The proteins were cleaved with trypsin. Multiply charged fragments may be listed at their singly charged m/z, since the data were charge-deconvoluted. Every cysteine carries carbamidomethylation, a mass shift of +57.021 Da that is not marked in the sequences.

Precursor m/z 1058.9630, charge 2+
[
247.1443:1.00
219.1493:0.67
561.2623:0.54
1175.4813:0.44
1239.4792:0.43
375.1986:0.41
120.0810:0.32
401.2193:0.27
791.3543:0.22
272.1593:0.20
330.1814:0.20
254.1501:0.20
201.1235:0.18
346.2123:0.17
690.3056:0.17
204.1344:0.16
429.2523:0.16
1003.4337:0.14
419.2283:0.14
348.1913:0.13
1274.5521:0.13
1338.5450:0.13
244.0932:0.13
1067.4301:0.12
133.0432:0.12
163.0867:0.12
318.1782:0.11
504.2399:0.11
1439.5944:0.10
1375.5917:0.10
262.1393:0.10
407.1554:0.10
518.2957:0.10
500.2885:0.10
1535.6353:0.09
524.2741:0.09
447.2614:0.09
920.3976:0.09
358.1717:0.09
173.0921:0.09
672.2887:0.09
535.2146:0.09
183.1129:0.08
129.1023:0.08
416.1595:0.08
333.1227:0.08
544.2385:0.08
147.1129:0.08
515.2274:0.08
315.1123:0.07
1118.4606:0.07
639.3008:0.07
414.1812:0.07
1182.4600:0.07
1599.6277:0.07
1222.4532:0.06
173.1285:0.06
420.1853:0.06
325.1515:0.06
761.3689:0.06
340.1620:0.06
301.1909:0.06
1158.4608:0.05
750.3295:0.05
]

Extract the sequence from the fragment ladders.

Charge 2+ and m/z 1058.9630 put the neutral mass of the precursor at 2115.911 Da.

Stepping through the y ions from the C-terminus, beginning from water plus a proton (19.018):
y1 147.1129: +128.0951 = K
y2 204.1344: +57.0215 = G
y3 318.1782: +114.0438 = N
y4 375.1986: +57.0204 = G
y5 504.2399: +129.0413 = E
y6 561.2623: +57.0224 = G
y7 690.3056: +129.0433 = E
y8 791.3543: +101.0487 = T
y9 920.3976: +129.0433 = E
y10 1067.4301: +147.0325 = M(+15.99)
y11 1182.4600: +115.0299 = D
y12 1239.4792: +57.0192 = G
y13 1338.5450: +99.0658 = V
y14 1439.5944: +101.0494 = T
y15 1599.6277: +160.0333 = C(+57.02)
Going from the last y ion to the whole peptide (MH+): 517.29 = a gap of unknown composition

Series: b; read from: N-terminus; start: a proton (1.007):
b2 247.1443: +246.1370 = a gap that could be F + V
b3 346.2123: +99.0680 = V
b4 447.2614: +101.0491 = T
b5 518.2957: +71.0343 = A

The steps fix [gap 246.1370]VTACTVGDM(+15.99)ETEGEGNGK, where a mass stands for residues that they leave open.

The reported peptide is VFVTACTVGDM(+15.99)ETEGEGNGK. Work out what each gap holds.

VF accounts for the 246.1370 gap (calc. 246.137).
The peptide's calculated mass is 2115.909 Da.

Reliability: very high
Ions assigned: 147.1129 y1+, 204.1344 y2+, 318.1782 y3+, 375.1986 y4+, 504.2399 y5+, 561.2623 y6+, 690.3056 y7+, 791.3543 y8+, 920.3976 y9+, 1067.4301 y10+, 1182.4600 y11+, 1239.4792 y12+, 1338.5450 y13+, 1439.5944 y14+, 1599.6277 y15+, 247.1443 b2+, 346.2123 b3+, 447.2614 b4+, 518.2957 b5+, 129.1023 y1-H2O+, 358.1717 y4-NH3+, 544.2385 y6-NH3+, 672.2887 y7-H2O+, 1003.4337 y10-CH4SO+, 1118.4606 y11-CH4SO+, 1175.4813 y12-CH4SO+, 1222.4532 y12-NH3+, 1274.5521 y13-CH4SO+, 1375.5917 y14-CH4SO+, 1535.6353 y15-CH4SO+, 429.2523 b4-H2O+, 500.2885 b5-H2O+, 761.3689 b7-H2O+, 219.1493 a2+, 173.0921 internal TA, 173.1285 internal VT-CO, 183.1129 internal VT-H2O, 201.1235 internal VT, 244.0932 internal GEG, 254.1501 internal VTA-H2O, 272.1593 internal VTA, 315.1123 internal TAC-H2O, 330.1814 internal FVT-H2O, 333.1227 internal TAC, 348.1913 internal FVT, 419.2283 internal FVTA, 120.0810 imm. F, 133.0432 imm. C(cam)